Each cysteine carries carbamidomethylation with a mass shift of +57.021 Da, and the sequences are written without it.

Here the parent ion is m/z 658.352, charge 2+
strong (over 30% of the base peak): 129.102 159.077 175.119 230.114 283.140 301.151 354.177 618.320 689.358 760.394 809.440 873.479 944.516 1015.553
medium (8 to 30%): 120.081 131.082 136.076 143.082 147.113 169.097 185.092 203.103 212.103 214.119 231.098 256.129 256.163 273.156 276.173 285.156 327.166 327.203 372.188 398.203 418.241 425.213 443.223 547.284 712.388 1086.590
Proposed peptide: SAAAAALAAAETAAR
Chance of being right: 0.99
Modified residues: none
Calculated monoisotopic mass: 1314.6892 Da
Matched intensity: 80%
Cleavages seen: 11 of 14
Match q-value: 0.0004
Precursor neutral mass: 1314.689 Da
Assigned peaks:
131.082 a2
143.082 int(AA)
159.077 b2
175.119 y1
203.103 int(ET-CO)
212.103 b3-H2O
214.119 int(AAA)
230.114 b3
231.098 int(ET)
273.156 a4
283.140 b4-H2O
285.156 int(AAAA)
301.151 b4
327.203 int(AAAL)
354.177 b5-H2O
372.188 b5
418.241 y4
425.213 b6-H2O
443.223 b6
547.284 y5
618.320 y6
689.358 y7
760.394 y8
873.479 y9
944.516 y10
1015.553 y11
1086.590 y12

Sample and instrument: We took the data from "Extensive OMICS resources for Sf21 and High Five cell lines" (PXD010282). Species listed for the study: Spodoptera frugiperda and Trichoplusia ni. Conditions of this sample: strain: Sf21; material: cells; extract: tryptic peptides, high pH reversed-phase prefractionated; method: MaxQuant Andromeda peak list, HCD FTMS. Digestion: trypsin. Where isotope peaks gave a fragment's charge, it was converted to its singly charged m/z.